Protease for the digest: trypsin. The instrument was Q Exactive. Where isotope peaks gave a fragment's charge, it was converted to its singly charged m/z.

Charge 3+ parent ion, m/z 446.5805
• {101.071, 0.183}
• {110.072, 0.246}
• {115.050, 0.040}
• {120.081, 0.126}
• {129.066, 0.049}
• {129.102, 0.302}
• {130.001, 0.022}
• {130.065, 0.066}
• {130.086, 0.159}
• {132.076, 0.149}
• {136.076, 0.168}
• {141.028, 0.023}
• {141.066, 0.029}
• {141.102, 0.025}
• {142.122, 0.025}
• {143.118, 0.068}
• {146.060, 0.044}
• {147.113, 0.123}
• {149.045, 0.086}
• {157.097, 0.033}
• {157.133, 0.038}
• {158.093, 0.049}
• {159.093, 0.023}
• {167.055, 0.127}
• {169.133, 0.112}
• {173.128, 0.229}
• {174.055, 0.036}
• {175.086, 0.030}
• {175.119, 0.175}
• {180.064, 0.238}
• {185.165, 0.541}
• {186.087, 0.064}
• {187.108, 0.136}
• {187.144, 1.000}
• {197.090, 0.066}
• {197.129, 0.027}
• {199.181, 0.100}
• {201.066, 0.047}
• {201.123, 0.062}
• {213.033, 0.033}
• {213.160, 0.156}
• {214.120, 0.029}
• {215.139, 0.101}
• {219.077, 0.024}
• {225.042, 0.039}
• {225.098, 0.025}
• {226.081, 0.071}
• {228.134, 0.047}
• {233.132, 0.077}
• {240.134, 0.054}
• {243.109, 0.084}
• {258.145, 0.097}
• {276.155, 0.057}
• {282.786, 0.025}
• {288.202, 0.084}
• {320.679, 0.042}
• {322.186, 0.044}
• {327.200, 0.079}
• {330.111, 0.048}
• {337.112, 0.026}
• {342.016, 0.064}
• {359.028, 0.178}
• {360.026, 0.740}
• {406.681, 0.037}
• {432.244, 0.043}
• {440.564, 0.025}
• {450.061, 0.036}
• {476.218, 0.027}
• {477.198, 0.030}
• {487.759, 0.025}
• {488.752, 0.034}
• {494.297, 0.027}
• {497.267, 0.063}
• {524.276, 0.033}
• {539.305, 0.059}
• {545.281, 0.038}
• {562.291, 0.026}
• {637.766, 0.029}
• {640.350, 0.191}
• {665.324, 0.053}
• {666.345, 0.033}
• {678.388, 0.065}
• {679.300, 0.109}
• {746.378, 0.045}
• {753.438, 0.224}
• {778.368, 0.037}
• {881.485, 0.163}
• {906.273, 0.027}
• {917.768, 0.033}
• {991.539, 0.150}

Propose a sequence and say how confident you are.
TLNQQLTNHIR (99%)

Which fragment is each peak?
y1 175.119
y2 288.202
y4 539.305
y5 640.350
y5++ 320.679
y6 753.438
y7 881.485
b2 215.139
y1-NH3 158.093
y7-H2O++ 432.244
y8-H2O 991.539
b2-H2O 197.129
a2 187.144
Q immonium 101.071
H immonium 110.072

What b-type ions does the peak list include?
b2.

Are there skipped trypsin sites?
None were missed.

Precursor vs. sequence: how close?
m/z calculated: 446.5810. Resulting error: -1.1 ppm.

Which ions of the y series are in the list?
y1, y2, y4, y5, y6 and y7.